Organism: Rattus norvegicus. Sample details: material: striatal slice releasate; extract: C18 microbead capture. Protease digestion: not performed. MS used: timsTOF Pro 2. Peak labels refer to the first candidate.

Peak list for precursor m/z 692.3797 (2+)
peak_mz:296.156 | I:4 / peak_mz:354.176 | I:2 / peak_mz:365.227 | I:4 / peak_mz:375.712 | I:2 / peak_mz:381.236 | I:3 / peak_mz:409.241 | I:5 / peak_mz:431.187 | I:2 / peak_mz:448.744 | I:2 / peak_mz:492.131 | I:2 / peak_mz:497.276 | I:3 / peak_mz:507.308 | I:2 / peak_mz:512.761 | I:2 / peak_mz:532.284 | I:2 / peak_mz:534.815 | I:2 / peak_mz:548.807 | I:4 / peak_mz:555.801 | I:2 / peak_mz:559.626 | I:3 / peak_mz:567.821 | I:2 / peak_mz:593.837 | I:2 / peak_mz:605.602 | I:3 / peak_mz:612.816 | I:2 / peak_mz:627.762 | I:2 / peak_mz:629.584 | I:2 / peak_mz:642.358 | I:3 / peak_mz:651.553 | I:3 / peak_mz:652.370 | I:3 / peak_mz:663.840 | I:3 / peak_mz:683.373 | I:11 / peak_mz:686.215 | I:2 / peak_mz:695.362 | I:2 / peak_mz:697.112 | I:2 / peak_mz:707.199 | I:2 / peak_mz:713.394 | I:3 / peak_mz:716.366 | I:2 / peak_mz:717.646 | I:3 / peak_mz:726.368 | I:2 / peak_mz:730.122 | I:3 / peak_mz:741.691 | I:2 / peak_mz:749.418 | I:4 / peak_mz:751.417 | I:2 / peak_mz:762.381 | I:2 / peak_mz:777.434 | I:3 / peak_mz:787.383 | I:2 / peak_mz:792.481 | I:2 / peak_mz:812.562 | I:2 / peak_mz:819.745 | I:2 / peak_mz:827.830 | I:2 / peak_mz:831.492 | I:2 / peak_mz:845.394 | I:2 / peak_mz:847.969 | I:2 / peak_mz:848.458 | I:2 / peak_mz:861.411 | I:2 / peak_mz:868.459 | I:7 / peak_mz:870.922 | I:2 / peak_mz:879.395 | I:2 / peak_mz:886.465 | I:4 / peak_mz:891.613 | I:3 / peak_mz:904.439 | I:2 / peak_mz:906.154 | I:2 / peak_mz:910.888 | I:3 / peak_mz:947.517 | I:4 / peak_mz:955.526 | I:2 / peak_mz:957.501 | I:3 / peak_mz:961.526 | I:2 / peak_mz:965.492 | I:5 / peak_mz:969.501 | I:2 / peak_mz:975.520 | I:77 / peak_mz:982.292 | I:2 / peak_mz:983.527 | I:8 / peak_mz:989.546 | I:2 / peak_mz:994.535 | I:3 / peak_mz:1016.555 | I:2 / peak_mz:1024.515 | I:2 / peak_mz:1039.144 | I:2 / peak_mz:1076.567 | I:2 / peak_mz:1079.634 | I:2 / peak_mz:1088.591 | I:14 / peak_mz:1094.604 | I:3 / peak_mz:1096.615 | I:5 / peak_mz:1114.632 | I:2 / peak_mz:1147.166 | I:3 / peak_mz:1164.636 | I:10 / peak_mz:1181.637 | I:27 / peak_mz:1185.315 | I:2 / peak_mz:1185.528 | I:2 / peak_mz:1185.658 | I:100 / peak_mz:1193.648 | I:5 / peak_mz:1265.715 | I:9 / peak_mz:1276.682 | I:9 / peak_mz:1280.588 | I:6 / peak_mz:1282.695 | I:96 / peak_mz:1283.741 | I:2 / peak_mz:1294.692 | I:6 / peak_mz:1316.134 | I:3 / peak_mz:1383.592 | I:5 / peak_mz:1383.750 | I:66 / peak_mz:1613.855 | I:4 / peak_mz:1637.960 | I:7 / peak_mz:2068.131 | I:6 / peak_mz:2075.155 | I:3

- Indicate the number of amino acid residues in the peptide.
  The peptide has 13 residues.

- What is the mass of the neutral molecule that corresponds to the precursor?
  By the relation M = (m/z − 1.00728) × 2, M is 1382.745 Da.

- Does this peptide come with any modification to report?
  None.

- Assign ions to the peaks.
  y9	975.520
y10 +L	1088.591
y11 +P	1185.658
y12 +P	1282.695
b3 +TPP	296.156
b4 +L	409.241
b9	947.517
b10 +F	1094.604
b11 +S	1181.637
b12 +L	1294.692
y8-NH3	861.411
y9-H2O	957.501
y12-NH3	1265.715
b10-H2O	1076.567
b12-H2O	1276.682
p-H2O++	683.373
p	1383.750

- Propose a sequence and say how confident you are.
  TPPLPARVDFSLA 0.99